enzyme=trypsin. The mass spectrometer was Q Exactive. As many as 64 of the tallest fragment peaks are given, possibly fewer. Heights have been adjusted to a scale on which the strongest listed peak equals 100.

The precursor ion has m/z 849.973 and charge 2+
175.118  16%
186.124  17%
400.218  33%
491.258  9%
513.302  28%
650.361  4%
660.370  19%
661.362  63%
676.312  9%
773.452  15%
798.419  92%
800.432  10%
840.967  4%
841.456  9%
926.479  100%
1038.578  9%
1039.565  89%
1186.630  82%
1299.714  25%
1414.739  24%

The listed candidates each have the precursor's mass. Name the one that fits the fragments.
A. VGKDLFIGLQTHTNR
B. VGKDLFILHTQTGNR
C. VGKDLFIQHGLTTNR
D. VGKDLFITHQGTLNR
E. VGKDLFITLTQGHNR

C

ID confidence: firm
Peak identities: y8 at 926.479, y7 at 798.419, y9 at 1039.565, y10 at 1186.630, y6 at 661.362, b4 at 400.218, b5 at 513.302, y11 at 1299.714, y12 at 1414.739, b6 at 660.370, int(GK) at 186.124, y1 at 175.118, b7 at 773.452, y14++ at 800.432, prec-NH3++ at 841.456, b9 at 1038.578, y4 at 491.258, y11++ at 650.361, prec-H2O++ at 840.967